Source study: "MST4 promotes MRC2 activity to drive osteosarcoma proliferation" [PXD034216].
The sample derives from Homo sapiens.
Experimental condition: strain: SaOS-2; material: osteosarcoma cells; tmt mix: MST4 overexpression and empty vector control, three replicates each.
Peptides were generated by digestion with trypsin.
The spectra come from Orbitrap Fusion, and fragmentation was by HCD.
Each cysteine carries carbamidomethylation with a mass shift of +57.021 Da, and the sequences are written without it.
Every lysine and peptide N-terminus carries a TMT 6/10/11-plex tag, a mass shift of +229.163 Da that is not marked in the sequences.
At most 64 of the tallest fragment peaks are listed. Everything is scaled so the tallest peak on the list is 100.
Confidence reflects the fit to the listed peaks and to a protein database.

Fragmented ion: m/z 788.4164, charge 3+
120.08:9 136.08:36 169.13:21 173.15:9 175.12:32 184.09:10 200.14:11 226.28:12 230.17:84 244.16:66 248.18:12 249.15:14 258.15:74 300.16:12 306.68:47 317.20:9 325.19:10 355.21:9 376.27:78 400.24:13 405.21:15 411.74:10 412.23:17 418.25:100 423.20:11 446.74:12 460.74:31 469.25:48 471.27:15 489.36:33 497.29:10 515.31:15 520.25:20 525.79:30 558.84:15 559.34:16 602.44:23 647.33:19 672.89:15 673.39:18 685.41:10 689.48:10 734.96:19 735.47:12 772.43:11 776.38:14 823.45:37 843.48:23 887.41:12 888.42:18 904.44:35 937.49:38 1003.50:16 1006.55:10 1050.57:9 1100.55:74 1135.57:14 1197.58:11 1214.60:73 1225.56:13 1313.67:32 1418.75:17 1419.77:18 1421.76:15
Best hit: STPPPNNLVNPVQELETER, 99%
Elemental formula: C99[13C]4H168N27[15N]O35 | Mass error: -2.4 ppm | Bond coverage: 13 of 18 | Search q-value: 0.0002 | Protein: EH domain-binding protein 1 (EHBP1, Q8NDI1) | Species: Homo sapiens | Measured neutral mass: 2362.227 Da
Fragment ions: 175.12 (y1) | 230.17 (intact tag) | 317.20 (b1) | 325.19 (internal PVQ) | 400.24 (b2-H2O) | 405.21 (y3) | 418.25 (b2) | 423.20 (internal PPNN) | 497.29 (b3-H2O) | 520.25 (internal PPPNN) | 647.33 (y5) | 776.38 (y6) | 823.45 (b6) | 887.41 (y7-NH3) | 904.44 (y7) | 937.49 (b7) | 1003.50 (y8) | 1050.57 (b8) | 1100.55 (y9) | 1197.58 (y10-NH3) | 1214.60 (y10) | 1313.67 (y11)